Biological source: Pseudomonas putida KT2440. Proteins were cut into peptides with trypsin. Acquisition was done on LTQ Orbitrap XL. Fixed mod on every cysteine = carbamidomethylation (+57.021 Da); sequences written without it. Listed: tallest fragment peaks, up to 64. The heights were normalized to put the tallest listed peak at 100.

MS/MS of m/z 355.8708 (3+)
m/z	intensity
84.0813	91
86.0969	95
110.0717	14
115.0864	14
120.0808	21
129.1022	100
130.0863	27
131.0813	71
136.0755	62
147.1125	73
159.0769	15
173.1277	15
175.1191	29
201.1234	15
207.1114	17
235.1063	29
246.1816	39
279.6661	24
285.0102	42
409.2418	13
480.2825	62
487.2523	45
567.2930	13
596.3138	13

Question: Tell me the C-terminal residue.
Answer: Residue: lysine (K).

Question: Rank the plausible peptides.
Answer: {"SAKEAVAYVK": "99%"}

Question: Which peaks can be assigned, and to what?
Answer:
| m/z | ion |
|---|---|
| 147.1125 | y1+ |
| 246.1816 | y2+ |
| 409.2418 | y3+ |
| 480.2825 | y4+ |
| 159.0769 | b2+ |
| 487.2523 | b5+ |
| 129.1022 | y1-H2O+ |
| 130.0863 | y1-NH3+ |
| 131.0813 | a2+ |
| 207.1114 | int. AY-CO |
| 235.1063 | int. AY |
| 84.0813 | K-NH3 immonium |
| 136.0755 | Y immonium |